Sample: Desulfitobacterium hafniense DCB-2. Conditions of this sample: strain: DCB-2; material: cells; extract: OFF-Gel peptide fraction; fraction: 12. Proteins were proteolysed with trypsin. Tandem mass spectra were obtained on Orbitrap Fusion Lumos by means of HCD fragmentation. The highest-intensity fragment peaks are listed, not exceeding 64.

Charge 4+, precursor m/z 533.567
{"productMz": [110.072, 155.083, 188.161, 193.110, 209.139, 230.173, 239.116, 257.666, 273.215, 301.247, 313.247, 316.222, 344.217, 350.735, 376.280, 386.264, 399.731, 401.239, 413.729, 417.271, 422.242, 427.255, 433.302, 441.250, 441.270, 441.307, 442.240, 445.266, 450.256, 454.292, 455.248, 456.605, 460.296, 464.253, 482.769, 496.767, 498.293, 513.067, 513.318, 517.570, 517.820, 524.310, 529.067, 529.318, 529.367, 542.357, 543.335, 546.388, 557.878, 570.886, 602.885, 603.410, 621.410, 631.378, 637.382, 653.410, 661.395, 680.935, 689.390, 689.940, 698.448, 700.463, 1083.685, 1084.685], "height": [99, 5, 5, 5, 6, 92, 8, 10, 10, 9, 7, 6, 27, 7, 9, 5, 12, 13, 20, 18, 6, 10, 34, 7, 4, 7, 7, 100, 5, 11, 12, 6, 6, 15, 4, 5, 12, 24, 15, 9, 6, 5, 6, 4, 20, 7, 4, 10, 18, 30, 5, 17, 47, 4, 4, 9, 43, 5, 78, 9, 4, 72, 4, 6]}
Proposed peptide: [+229.1629]-NTPFHTM[+15.9949]K[+229.1629]PGLGK[+229.1629]
Reliability: near certain, 99%
PTMs: a TMT 6/10/11-plex tag on the N-terminus, oxidation on M7, a TMT 6/10/11-plex tag on K8 and a TMT 6/10/11-plex tag on K13
Elemental formula: C88[13C]12H162N21[15N]3O24S
Bonds covered: 11 of 12
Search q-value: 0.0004
Protein match: Glutamyl-tRNA(Gln) amidotransferase subunit A (gatA, B8FP46)
Position in protein: 475-487
Organism: Desulfitobacterium hafniense
Measured neutral mass: 2130.239 Da
Stretches of unproven order: P3-F4
Identified fragments:
110.072	imm H
155.083	internal PG
230.173	tag ion
239.116	internal HT
316.222	a_1
344.217	b_1
350.735	y_5++
376.280	y_1
413.729	b_5++
417.271	a_2
427.255	b_2-H2O
433.302	y_2
445.266	b_2
455.248	b_6-H2O++
464.253	b_6++
517.570	precursor-CH4SO++++
517.820	precursor-CH4SO++++ 13C
524.310	b_3-H2O
529.067	precursor-H2O++++
529.318	precursor-NH3++++
529.367	y_6++
546.388	y_3
570.886	y_7-CH4SO++
602.885	y_7++
603.410	y_4
621.410	y_8-CH4SO++
653.410	y_8++
661.395	a_4
689.390	b_4
700.463	y_5